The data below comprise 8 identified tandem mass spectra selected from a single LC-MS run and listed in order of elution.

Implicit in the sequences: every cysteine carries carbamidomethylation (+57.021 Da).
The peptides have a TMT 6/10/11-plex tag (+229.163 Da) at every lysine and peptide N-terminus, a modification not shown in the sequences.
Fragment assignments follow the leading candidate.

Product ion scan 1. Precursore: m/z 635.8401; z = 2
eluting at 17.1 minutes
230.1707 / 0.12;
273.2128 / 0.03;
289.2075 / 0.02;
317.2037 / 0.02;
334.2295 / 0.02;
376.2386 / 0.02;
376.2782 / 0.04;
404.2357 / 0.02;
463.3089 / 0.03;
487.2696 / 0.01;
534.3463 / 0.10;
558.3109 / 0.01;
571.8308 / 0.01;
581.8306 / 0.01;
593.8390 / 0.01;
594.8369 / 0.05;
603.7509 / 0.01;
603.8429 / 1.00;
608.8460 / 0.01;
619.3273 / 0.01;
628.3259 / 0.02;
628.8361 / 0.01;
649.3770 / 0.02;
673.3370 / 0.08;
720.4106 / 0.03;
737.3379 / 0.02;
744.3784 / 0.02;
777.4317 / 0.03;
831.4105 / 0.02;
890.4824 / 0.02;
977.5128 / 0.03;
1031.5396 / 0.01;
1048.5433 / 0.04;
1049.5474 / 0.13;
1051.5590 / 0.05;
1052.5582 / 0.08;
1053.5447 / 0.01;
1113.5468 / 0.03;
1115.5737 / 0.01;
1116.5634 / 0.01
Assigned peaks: y1 +K at 376.2782 | y2 +S at 463.3089 | y3 +A at 534.3463 | y4 +D at 649.3770 | y5 +A at 720.4106 | b1 +S at 317.2037 | b2 +S at 404.2357 | b5 +M(+15.99)AD at 737.3379 | y7-CH4SO at 890.4824 | b3-CH4SO at 487.2696 | b4-CH4SO at 558.3109 | b5-CH4SO at 673.3370 | b6-CH4SO at 744.3784 | b7-CH4SO at 831.4105 | a1 at 289.2075 | a2 at 376.2386 | precursor-CH4SO++ at 603.8429 | cleaved tag at 230.1707
Peptide candidates:
#1 SSM(+15.99)ADASK - very likely, 90%

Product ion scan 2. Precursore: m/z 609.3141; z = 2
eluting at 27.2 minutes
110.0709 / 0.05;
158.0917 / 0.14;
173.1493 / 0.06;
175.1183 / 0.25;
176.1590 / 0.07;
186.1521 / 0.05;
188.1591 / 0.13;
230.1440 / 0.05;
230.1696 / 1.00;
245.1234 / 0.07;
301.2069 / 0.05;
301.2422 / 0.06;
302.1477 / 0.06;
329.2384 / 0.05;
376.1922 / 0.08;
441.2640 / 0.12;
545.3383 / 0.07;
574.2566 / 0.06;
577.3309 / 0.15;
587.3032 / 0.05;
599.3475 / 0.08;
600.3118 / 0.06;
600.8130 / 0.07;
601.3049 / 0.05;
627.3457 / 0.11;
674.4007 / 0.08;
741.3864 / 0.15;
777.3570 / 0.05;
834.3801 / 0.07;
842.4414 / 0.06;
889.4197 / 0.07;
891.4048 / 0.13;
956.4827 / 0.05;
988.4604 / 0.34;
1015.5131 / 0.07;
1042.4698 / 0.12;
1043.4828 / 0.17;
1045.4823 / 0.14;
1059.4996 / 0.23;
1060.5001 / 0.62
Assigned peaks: y1 +R at 175.1183 | y4 +GGS at 376.1922 | y7 +WNT at 777.3570 | y8 +G at 834.3801 | y9 +G at 891.4048 | b3 +PGG at 441.2640 | b4 +W at 627.3457 | b5 +N at 741.3864 | b6 +T at 842.4414 | b8 +GG at 956.4827 | y1-NH3 at 158.0917 | y2-NH3 at 245.1234 | y3-NH3 at 302.1477 | y6-NH3 at 574.2566 | a4 at 599.3475 | precursor-H2O++ at 600.3118 | cleaved tag at 230.1696 | precursor-H2O++ isotope at 600.8130
Peptide candidates:
#1 PGGWNTGGSR - near certain, 99%

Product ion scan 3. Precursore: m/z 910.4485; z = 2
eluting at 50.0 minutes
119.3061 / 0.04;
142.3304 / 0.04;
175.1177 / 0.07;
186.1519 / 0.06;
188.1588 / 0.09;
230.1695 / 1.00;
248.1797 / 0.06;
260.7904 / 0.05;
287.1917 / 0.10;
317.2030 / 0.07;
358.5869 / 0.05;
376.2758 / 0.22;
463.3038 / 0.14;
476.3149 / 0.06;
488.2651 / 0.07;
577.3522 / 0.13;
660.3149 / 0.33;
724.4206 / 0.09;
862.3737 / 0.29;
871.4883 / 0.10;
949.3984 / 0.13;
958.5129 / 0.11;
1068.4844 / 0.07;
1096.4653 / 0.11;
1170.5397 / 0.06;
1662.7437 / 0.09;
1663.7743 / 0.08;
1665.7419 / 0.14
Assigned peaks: y1 +K at 376.2758 | y2 +S at 463.3038 | y3 +N at 577.3522 | y4 +F at 724.4206 | y5 +F at 871.4883 | y6 +S at 958.5129 | b1 +G at 287.1917 | b4 +GGS at 488.2651 | b6 +GD at 660.3149 | b8 +SD at 862.3737 | b9 +S at 949.3984 | b10 +F at 1096.4653 | a10 at 1068.4844 | cleaved tag at 230.1695
Peptide candidates:
#1 GGGSGDSDSFFNSK - near certain, 99%

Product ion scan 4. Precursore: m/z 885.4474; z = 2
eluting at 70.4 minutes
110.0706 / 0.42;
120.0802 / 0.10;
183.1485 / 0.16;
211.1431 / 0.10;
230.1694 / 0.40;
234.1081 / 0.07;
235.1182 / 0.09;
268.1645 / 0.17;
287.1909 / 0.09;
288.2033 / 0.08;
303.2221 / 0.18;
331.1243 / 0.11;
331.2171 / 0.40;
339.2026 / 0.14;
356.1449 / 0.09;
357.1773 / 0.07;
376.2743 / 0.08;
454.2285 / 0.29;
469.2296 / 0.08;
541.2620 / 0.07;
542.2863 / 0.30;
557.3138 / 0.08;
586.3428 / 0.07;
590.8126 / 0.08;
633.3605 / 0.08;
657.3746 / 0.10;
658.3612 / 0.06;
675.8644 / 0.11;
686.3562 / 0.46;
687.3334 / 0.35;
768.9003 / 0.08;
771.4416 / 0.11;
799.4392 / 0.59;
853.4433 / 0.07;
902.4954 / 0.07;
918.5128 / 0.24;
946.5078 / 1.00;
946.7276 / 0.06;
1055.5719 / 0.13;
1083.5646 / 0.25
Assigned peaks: y2 +SQ at 234.1081 | y7 at 687.3334 | b1 +T at 331.2171 | b3 +PE at 557.3138 | b4 +E at 686.3562 | b5 +L at 799.4392 | b6 +F at 946.5078 | b7 +H at 1083.5646 | b7++ at 542.2863 | b8++ +P at 590.8126 | b10++ +LG at 675.8644 | b12++ +AD at 768.9003 | y3-H2O at 331.1243 | a1 at 303.2221 | a4 at 658.3612 | a5 at 771.4416 | a6 at 918.5128 | a7 at 1055.5719 | int. PL-CO at 183.1485 | int. PL at 211.1431 | int. HP at 235.1182 | int. PLG at 268.1645 | int. PLGA at 339.2026 | int. PEE at 356.1449 | int. LGAD at 357.1773 | int. PLGAD at 454.2285 | int. PEEL at 469.2296 | int. PLGADS at 541.2620 | immonium H at 110.0706 | immonium F at 120.0802 | cleaved tag at 230.1694
Peptide candidates:
#1 TPEELFHPLGADSQ - near certain, 99%

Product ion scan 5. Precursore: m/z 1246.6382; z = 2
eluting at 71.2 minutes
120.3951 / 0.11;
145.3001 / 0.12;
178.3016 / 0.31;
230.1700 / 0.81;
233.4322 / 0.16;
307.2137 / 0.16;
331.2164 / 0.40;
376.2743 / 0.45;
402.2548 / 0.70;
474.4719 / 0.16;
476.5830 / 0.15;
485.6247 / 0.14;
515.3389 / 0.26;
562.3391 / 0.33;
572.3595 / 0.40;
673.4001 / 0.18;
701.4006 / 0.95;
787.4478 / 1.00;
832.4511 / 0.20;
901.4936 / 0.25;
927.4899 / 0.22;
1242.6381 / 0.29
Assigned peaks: y1 +K at 376.2743 | y3 +GE at 562.3391 | y5 +PQ at 787.4478 | y6 +N at 901.4936 | b1 +T at 331.2164 | b2 +A at 402.2548 | b3 +I at 515.3389 | b4 +G at 572.3595 | b5 +E at 701.4006 | b7 +PE at 927.4899 | b10 +SID at 1242.6381 | cleaved tag at 230.1700
Peptide candidates:
#1 TAIGEPESIDWYNPQGEK - near certain, 99%

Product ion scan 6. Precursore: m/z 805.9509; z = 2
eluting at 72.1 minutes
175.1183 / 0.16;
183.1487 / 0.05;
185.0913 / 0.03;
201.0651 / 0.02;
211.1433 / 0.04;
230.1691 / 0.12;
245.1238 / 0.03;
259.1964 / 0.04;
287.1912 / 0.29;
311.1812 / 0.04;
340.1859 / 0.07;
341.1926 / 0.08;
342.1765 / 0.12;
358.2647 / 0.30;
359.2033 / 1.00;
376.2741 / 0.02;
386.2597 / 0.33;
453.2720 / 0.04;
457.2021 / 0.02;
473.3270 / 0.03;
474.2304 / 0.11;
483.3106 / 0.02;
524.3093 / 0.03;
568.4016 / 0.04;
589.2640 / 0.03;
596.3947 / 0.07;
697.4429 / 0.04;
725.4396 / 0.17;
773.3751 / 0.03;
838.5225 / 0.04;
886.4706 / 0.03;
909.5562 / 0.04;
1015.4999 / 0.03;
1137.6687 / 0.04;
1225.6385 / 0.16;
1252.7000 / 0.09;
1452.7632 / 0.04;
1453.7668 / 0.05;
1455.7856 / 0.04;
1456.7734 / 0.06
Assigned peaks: y1 +R at 175.1183 | y3 +PS at 359.2033 | y4 +D at 474.2304 | y5 +D at 589.2640 | y7 +AL at 773.3751 | y8 +I at 886.4706 | y9 +E at 1015.4999 | y11 +PI at 1225.6385 | b1 +G at 287.1912 | b2 +V at 386.2597 | b3 +P at 483.3106 | b4 +I at 596.3947 | b5 +E at 725.4396 | b6 +I at 838.5225 | b7 +A at 909.5562 | b9 +LD at 1137.6687 | b10 +D at 1252.7000 | y2-NH3 at 245.1238 | y3-H2O at 341.1926 | y3-NH3 at 342.1765 | y4-NH3 at 457.2021 | a1 at 259.1964 | a2 at 358.2647 | a4 at 568.4016 | a5 at 697.4429 | int. PI-CO at 183.1487 | int. PS at 185.0913 | int. PI at 211.1433 | int. PIE at 340.1859 | int. PIEI at 453.2720 | int. PIEIA at 524.3093 | cleaved tag at 230.1691
Peptide candidates:
#1 GVPIEIALDDPSR - near certain, 99%

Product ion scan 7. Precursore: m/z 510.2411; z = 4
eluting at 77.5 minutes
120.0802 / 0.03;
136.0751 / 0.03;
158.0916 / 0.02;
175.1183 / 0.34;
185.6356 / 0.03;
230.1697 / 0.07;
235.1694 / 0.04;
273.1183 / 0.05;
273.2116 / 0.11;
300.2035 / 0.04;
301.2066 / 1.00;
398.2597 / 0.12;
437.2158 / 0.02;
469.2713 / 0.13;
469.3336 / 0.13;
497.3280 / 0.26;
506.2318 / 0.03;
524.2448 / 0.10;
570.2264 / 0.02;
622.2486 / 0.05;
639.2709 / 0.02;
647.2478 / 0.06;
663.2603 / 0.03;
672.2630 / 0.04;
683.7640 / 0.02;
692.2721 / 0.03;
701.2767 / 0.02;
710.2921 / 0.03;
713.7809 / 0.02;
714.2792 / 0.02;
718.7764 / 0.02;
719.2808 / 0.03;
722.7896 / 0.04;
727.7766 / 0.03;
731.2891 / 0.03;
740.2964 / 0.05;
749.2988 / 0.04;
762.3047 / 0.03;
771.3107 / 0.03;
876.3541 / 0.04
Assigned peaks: y1 +R at 175.1183 | y3 +FD at 437.2158 | y4 +S at 524.2448 | y5 +D at 639.2709 | y11++ at 672.2630 | y12++ +T at 722.7896 | y13++ +P at 771.3107 | b1 +A at 301.2066 | b2 +P at 398.2597 | b3 +V at 497.3280 | y1-NH3 at 158.0916 | y2-NH3 at 273.1183 | y4-H2O at 506.2318 | y5-NH3 at 622.2486 | y11-H2O++ at 663.2603 | y12-H2O++ at 713.7809 | y12-NH3++ at 714.2792 | y13-H2O++ at 762.3047 | a1 at 273.2116 | a3 at 469.3336 | immonium F at 120.0802 | immonium Y at 136.0751 | cleaved tag at 230.1697
Peptide candidates:
#1 APVPTGEVYFADSFDR plus a calcium ion in place of two protons (+37.947 Da), site not determined - very likely, 90%

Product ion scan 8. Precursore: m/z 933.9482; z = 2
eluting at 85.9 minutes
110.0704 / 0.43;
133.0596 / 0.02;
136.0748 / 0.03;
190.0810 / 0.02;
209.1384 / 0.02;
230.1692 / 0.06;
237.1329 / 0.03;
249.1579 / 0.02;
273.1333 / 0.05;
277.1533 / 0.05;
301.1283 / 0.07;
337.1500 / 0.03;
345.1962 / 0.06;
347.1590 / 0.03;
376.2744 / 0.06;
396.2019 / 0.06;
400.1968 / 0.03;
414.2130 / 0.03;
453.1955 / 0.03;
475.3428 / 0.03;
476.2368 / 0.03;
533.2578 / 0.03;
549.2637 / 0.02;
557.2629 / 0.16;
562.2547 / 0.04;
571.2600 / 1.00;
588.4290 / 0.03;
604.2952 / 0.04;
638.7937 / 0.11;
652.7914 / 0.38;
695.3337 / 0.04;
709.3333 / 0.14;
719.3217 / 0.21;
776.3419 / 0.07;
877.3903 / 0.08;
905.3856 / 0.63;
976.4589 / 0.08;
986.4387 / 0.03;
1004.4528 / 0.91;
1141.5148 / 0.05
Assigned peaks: y1 +N at 133.0596 | y2 +G at 190.0810 | y3 +F at 337.1500 | b1 +D at 345.1962 | b2 +M at 476.2368 | b3 +G at 533.2578 | b4 +A at 604.2952 | b5 +D at 719.3217 | b6 +G at 776.3419 | b7 +E at 905.3856 | b8 +V at 1004.4528 | b9 +H at 1141.5148 | b9++ at 571.2600 | b10++ +Y at 652.7914 | b11++ +L at 709.3333 | b8-H2O at 986.4387 | b9-H2O++ at 562.2547 | a7 at 877.3903 | a8 at 976.4589 | int. VH-CO at 209.1384 | int. VH at 237.1329 | int. YL-CO at 249.1579 | int. HY-CO at 273.1333 | int. YL at 277.1533 | int. HY at 301.1283 | int. VHY at 400.1968 | int. HYL at 414.2130 | immonium H at 110.0704 | immonium Y at 136.0748 | cleaved tag at 230.1692
Peptide candidates:
#1 DMGADGEVHYLIFGN - near certain, 99%

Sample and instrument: Species listed for the study: Homo sapiens and Mus musculus. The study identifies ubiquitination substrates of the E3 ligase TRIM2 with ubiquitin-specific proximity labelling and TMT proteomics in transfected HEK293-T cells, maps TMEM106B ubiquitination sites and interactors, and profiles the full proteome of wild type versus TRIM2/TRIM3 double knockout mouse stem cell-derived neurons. The sample: method: TMT isobaric labelling, high pH reversed-phase fractionation, nanoLC-MS/MS DDA; fraction: fraction 10. Digestion: trypsin. MS/MS fragmentation: HCD.